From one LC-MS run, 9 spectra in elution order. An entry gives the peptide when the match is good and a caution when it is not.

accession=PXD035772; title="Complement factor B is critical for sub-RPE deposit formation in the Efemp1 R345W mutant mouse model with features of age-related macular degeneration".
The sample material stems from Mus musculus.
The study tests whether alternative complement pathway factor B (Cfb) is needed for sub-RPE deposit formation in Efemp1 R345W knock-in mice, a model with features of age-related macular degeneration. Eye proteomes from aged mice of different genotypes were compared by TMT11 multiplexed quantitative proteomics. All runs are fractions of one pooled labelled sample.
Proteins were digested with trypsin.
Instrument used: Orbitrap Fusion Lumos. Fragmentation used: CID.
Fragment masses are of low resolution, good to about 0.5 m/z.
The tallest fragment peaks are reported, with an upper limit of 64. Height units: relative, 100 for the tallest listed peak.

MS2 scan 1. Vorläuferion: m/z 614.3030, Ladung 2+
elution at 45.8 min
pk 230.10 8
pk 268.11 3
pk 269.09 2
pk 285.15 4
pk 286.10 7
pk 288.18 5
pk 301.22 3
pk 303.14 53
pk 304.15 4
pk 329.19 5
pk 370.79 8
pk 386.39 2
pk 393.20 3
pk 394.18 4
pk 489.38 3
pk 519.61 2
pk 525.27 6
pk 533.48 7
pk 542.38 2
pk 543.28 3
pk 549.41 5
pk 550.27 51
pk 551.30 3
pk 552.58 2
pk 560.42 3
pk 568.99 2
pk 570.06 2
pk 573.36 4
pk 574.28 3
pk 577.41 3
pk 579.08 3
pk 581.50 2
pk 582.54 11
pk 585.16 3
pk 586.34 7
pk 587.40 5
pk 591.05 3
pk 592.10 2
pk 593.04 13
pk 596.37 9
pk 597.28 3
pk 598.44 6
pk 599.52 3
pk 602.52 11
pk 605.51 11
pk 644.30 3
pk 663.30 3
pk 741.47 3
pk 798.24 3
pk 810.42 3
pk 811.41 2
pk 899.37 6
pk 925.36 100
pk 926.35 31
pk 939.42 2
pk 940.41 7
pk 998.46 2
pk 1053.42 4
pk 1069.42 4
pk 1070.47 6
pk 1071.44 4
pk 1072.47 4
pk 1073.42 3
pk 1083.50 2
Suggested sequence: (+229.16)-VC(+57.02)SSFDQR (confidence 95%)
Chemical formula: C48[13C]4H83N14[15N]O17S | Precursor error: -0.2 ppm | Bonds covered: 6 of 7 | Precursor neutral mass: 1226.591 Da
Interpreted peaks: y2 at 303.14, y7 at 899.37, b1 at 329.19, b2 at 489.38, b4 at 663.30, b5 at 810.42, b6 at 925.36, b7 at 1053.42, y2-H2O at 285.15, y2-NH3 at 286.10, a1 at 301.22, precursor-H2O^2+ at 605.51, b5 isotope at 811.41, b6 isotope at 926.35

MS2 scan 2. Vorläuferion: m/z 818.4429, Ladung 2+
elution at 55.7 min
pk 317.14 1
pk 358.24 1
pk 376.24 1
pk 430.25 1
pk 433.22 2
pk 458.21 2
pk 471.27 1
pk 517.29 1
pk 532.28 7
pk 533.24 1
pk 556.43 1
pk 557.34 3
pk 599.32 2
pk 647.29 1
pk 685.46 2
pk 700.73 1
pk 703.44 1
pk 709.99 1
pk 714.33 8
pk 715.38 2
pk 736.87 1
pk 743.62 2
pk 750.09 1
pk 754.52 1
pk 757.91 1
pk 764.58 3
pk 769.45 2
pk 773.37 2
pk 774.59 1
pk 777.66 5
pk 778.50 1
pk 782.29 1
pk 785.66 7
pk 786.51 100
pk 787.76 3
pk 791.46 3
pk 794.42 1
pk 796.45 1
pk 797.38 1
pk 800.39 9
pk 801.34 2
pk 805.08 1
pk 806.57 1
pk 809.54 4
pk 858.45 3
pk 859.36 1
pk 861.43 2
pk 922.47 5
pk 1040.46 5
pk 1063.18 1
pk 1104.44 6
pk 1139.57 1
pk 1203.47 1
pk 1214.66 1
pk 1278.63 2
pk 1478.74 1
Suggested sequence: (+229.16)-QLQDM(+15.99)QDVGK(+229.16) (confidence 90%)
Chemical formula: C63[13C]8H120N16[15N]2O23S | Precursor error: +0.5 ppm | Bonds covered: 2 of 9 | Precursor neutral mass: 1634.871 Da
Interpreted peaks: y3 at 532.28, y6 at 922.47, b4 at 714.33, b7 at 1104.44, precursor-H2O^2+ at 809.54, y3 isotope at 533.24, b4 isotope at 715.38

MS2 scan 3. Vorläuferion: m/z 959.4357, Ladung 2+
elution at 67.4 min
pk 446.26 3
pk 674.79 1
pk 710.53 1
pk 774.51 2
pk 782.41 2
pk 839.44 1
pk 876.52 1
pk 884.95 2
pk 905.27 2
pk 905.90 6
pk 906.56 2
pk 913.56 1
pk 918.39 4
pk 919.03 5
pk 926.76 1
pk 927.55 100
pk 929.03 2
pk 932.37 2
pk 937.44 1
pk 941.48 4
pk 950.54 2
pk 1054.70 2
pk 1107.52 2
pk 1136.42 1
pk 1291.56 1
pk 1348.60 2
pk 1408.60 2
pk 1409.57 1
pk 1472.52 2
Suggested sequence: (+229.16)-TDTC(+57.02)M(+15.99)STNGLLC(+57.02)SGR (confidence 60%); or none of these (confidence 40%)
Precursor neutral mass: 1916.857 Da
Interpreted peaks: y13 at 1472.52, b2 at 446.26, b6 at 941.48, precursor-H2O^2+ at 950.54

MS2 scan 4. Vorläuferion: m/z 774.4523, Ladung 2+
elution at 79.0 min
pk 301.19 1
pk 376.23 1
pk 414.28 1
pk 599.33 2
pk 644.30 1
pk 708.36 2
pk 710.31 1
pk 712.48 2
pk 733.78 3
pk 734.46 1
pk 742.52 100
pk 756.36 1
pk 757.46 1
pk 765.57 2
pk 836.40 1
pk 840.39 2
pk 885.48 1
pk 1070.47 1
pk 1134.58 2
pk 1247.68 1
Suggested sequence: (+229.16)-ALGQLQGQM(+15.99)K(+229.16) (confidence 90%)
Chemical formula: C61[13C]8H120N16[15N]2O19S | Precursor error: -0.4 ppm | Bonds covered: 5 of 9 | Precursor neutral mass: 1546.890 Da
Interpreted peaks: y1 at 376.23, y4 at 708.36, b1 at 301.19, b2 at 414.28, b4 at 599.33, precursor-H2O^2+ at 765.57

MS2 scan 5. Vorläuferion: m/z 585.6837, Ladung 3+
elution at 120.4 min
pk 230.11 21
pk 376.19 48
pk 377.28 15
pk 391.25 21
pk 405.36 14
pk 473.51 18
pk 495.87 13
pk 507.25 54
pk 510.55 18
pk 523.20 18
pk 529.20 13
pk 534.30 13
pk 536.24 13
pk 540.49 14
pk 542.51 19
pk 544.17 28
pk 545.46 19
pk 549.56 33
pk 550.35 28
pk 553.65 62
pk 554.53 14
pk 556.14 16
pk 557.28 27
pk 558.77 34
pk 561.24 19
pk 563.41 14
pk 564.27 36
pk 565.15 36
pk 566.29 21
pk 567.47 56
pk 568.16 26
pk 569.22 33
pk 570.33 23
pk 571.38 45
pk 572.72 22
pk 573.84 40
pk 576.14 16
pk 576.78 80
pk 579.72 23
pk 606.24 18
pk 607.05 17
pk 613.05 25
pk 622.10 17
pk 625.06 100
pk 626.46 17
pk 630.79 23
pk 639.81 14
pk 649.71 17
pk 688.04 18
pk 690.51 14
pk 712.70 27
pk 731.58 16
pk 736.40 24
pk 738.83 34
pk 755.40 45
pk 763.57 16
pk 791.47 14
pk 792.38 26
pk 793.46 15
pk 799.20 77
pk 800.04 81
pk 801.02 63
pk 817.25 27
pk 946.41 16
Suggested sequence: (+229.16)-GGRVPLPINDMK(+229.16) (confidence 90%)
Chemical formula: C72[13C]8H137N19[15N]2O20S | Precursor error: +0.8 ppm | Bonds covered: 5 of 11 | Precursor neutral mass: 1754.029 Da
Interpreted peaks: y1 at 376.19, y2 at 507.25, y4 at 736.40, y6 at 946.41, b6^2+ at 405.36, b8^2+ at 510.55, b9^2+ at 567.47, b10^2+ at 625.06, b11^2+ at 690.51, y1 isotope at 377.28

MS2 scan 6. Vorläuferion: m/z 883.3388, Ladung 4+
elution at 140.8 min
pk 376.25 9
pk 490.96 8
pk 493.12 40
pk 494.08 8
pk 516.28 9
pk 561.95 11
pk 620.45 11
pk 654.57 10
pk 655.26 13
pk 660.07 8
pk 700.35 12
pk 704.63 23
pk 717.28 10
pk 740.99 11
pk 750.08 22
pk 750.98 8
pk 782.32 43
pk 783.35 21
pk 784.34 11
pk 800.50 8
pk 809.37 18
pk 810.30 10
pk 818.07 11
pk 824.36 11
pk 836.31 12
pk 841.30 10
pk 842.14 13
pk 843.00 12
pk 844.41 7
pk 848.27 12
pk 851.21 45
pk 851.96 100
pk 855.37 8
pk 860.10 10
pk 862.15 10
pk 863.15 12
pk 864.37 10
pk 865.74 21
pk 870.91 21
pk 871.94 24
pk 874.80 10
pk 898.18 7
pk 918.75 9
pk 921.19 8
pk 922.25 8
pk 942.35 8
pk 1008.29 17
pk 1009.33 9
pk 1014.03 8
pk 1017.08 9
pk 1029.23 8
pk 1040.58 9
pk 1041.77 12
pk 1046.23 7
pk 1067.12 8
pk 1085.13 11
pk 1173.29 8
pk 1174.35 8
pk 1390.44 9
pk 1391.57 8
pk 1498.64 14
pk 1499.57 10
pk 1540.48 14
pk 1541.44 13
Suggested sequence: (+229.16)-TC(+57.02)YQPTC(+57.02)VC(+57.02)VPGC(+57.02)LSQGC(+57.02)GSSC(+57.02)C(+57.02)EPC(+57.02)GC(+57.02) (confidence 90%)
Chemical formula: C133[13C]4H217N40[15N]O50S9 | Precursor error: -0.8 ppm | Bonds covered: 6 of 27 | Precursor neutral mass: 3529.326 Da
Interpreted peaks: y4 at 493.12, y7 at 942.35, y8 at 1029.23, y10 at 1173.29, y12 at 1390.44, b10 at 1498.64, y6 or b4 at 782.32, y4 isotope at 494.08, y12 isotope at 1391.57, b10 isotope at 1499.57

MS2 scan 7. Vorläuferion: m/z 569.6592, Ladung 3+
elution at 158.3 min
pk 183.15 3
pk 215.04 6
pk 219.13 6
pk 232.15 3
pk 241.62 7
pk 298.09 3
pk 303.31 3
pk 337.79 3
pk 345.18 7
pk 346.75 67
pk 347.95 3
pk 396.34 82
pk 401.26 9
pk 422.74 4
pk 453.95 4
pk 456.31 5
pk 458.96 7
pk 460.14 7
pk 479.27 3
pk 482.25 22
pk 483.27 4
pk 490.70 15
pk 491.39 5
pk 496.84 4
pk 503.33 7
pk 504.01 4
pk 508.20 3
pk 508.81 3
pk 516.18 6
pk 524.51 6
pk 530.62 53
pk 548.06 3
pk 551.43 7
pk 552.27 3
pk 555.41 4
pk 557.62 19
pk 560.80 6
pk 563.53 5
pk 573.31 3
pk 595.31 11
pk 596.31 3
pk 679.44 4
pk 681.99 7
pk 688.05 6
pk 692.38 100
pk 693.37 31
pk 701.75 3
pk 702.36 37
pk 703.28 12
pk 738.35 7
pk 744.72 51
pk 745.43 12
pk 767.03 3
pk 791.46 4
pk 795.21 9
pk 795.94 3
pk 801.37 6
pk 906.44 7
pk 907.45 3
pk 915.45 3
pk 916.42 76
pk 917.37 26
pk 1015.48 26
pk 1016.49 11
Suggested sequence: (+229.16)-TELEVDVPLHLGR (confidence 99%)
Chemical formula: C73[13C]4H128N19[15N]O23 | Precursor error: -0.5 ppm | Bonds covered: 10 of 12 | Precursor neutral mass: 1705.956 Da
Interpreted peaks: y2 at 232.15, y3 at 345.18, y4 at 482.25, y4^2+ at 241.62, y5 at 595.31, y6 at 692.38, y6^2+ at 346.75, y7 at 791.46, y7^2+ at 396.34, y8 at 906.44, y9^2+ at 503.33, b3 at 573.31, b4 at 702.36, b5 at 801.37, b5^2+ at 401.26, b6 at 916.42, b7 at 1015.48, b7^2+ at 508.20, b10^2+ at 681.99, b11^2+ at 738.35, b12^2+ at 767.03, y2-NH3 at 215.04, y4 isotope at 483.27, y5 isotope at 596.31, y6 isotope at 693.37, b4 isotope at 703.28, y8 isotope at 907.45, b6 isotope at 917.37, b7 isotope at 1016.49

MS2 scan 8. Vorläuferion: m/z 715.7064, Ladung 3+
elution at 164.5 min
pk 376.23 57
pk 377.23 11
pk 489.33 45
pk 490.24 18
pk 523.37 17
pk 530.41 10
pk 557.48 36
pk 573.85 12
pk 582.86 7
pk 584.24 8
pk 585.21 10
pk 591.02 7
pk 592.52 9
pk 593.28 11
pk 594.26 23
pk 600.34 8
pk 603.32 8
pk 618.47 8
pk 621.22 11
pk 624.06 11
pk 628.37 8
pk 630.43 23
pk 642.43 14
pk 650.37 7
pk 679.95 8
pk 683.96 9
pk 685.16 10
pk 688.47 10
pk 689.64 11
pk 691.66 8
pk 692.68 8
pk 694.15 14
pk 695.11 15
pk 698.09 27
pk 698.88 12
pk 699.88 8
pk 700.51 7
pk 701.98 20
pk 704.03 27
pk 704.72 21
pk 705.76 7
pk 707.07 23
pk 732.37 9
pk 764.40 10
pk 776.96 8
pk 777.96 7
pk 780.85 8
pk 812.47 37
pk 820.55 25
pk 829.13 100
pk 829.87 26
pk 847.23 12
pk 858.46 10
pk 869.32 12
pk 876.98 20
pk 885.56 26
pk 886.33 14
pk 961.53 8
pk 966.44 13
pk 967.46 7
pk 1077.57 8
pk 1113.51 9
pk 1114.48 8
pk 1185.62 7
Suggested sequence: (+229.16)-IM(+15.99)ASFGNFANDNEIK(+229.16) (confidence 99%)
Chemical formula: C89[13C]8H151N21[15N]2O29S | Precursor error: -0.2 ppm | Bonds covered: 7 of 14 | Precursor neutral mass: 2144.097 Da
Interpreted peaks: y1 at 376.23, y2 at 489.33, y3 at 618.47, y4 at 732.37, y6 at 961.53, b7 at 966.44, b8 at 1113.51, b8^2+ at 557.48, b9^2+ at 593.28, b12^2+ at 764.40, b13^2+ at 829.13, b14^2+ at 885.56, y3-H2O at 600.34, y1 isotope at 377.23, b7 isotope at 967.46

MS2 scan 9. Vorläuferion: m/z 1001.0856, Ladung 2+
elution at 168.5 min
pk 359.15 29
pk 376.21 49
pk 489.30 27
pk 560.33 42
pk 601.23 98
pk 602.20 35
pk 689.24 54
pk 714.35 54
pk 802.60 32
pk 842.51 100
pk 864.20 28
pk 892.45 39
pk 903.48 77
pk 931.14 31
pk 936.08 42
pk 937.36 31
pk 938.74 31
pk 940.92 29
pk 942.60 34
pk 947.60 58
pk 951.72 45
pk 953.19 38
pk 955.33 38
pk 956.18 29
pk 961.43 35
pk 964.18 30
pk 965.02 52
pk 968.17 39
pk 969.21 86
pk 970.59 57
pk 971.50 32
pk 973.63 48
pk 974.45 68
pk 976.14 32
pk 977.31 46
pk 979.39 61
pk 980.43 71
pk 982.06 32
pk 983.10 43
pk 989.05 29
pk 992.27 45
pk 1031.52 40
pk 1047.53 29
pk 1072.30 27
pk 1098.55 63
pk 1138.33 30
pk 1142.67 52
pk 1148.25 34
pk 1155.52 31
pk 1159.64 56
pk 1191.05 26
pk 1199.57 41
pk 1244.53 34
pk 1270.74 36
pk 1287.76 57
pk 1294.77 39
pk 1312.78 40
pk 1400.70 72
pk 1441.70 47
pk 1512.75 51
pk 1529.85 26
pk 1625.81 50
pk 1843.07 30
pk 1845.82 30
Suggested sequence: (+229.16)-EIELQQQTIEALK(+229.16) (confidence 99%)
Chemical formula: C83[13C]8H155N19[15N]2O28 | Precursor error: +0.3 ppm | Bonds covered: 12 of 12 | Precursor neutral mass: 2000.157 Da
Interpreted peaks: y1 at 376.21, y2 at 489.30, y3 at 560.33, y4 at 689.24, y5 at 802.60, y6 at 903.48, y7 at 1031.52, y8 at 1159.64, y9 at 1287.76, y10 at 1400.70, y11 at 1529.85, b1 at 359.15, b3 at 601.23, b4 at 714.35, b5 at 842.51, b6 at 970.59, b7 at 1098.55, b8 at 1199.57, b9 at 1312.78, b10 at 1441.70, b11 at 1512.75, b12 at 1625.81, precursor-H2O^2+ at 992.27, b3 isotope at 602.20, b6 isotope at 971.50